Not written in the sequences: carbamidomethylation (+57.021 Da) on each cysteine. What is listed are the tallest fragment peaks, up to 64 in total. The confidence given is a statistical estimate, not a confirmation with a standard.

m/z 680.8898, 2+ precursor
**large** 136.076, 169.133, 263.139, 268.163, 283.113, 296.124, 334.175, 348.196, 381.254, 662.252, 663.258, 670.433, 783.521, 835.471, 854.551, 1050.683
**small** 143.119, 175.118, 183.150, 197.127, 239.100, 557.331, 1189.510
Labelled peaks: 136.076 -> immonium Y, 175.118 -> y(1), 283.113 -> a(2), 381.254 -> int(PVAL), 557.331 -> y(5), 670.433 -> y(6), 783.521 -> y(7), 854.551 -> y(8), 1050.683 -> y(10)
Rank 1: M(ox)YPVALILAPTR (0.99)
Modified residues: oxidation on M1 | Molecular formula: C63H105N15O16S | Monoisotopic mass: 1359.7584 Da | Precursor mass error: +4.8 ppm | Explained intensity: 44% | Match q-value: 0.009 | Precursor neutral mass: 1359.765 Da | Residues the ladder does not order: M1-Y2, P3-V4, L8-T11

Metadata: Experimental condition: organism: Paraescarpia echinospica with endosymbiont; material: trophosome; setting: deep-sea cold seep. Enzymatic digestion was performed using trypsin. MS instrument: LTQ Orbitrap.